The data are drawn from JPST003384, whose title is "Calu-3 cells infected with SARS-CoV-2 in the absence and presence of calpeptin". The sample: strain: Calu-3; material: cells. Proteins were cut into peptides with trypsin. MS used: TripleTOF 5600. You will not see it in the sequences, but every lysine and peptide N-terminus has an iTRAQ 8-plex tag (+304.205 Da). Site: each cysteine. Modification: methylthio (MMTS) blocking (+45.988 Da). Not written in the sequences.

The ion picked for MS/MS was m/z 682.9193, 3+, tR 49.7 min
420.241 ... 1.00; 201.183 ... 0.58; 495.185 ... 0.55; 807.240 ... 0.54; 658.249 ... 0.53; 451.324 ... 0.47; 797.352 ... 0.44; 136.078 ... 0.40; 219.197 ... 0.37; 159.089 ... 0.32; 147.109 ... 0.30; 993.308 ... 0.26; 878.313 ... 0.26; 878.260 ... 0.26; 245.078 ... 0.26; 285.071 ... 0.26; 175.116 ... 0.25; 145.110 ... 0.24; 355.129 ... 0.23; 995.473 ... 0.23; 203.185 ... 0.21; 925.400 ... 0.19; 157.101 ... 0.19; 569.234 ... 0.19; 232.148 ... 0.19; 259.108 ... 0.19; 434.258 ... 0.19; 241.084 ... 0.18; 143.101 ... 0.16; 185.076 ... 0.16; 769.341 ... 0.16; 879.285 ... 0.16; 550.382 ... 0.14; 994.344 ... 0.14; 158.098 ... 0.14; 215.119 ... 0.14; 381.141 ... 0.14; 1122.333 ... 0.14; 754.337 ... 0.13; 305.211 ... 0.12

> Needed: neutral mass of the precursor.
Result 2045.736 Da; calc: (m/z − 1.00728) × 3.

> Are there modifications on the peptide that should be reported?
No, none.

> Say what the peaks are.
175.116 [y1] | 381.141 [y3] | 495.185 [y4] | 658.249 [y5] | 807.240 [y6] | 878.260 [y7] | 993.308 [y8] | 1122.333 [y9] | 420.241 [b1] | 569.234 [b2] | 797.352 [b4] | 925.400 [b5] | 245.078 [int(ED)] | 136.078 [immonium Y] | 305.211 [tag ion]

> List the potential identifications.
DCDLQEDACYNCGR
Probability correct: 0.99